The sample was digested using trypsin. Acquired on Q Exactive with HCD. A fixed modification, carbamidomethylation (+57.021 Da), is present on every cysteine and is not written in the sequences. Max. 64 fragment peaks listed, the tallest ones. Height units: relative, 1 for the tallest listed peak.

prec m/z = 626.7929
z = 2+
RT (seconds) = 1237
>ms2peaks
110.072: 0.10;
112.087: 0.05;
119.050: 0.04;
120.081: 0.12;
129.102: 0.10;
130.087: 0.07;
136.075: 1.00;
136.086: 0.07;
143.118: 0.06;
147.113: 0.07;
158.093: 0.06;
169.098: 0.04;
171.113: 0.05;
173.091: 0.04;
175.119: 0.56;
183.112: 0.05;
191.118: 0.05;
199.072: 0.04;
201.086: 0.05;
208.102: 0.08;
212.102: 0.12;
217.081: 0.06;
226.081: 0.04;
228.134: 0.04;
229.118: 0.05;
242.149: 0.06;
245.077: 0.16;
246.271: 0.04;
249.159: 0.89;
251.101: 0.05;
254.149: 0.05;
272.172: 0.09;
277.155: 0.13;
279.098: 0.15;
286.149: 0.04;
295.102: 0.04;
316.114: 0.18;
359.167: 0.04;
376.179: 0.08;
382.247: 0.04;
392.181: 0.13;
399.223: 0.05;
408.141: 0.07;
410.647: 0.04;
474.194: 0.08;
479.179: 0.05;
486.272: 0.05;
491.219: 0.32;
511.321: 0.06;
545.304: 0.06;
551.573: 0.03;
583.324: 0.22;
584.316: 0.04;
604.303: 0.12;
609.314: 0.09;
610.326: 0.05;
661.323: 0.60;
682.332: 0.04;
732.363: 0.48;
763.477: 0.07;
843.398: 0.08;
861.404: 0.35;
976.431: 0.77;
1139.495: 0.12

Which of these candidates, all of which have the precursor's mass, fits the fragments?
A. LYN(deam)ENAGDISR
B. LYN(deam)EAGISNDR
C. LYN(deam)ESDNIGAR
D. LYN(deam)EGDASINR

Final answer: B, LYN(deam)EAGISNDR.

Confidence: 99%
Peaks accounted for:
| m/z | ion |
|---|---|
| 112.087 | imm. R-17 |
| 136.075 | imm. Y |
| 143.118 | int. GI-28 |
| 158.093 | y1-17 |
| 171.113 | int. GI |
| 173.091 | int. EA-28 |
| 175.119 | y1 |
| 201.086 | int. EA |
| 217.081 | int. N(deam)E-28 |
| 242.149 | int. AGI |
| 245.077 | int. N(deam)E |
| 249.159 | a2 |
| 251.101 | int. YN(deam)-28 |
| 277.155 | b2 |
| 279.098 | int. YN(deam) |
| 316.114 | int. N(deam)EA |
| 392.181 | b3 |
| 408.141 | int. YN(deam)E |
| 474.194 | y4-17 |
| 479.179 | int. YN(deam)EA |
| 491.219 | y4 |
| 604.303 | y5 |
| 661.323 | y6 |
| 732.363 | y7 |
| 843.398 | y8-18 |
| 861.404 | y8 |
| 976.431 | y9 |
| 1139.495 | y10 |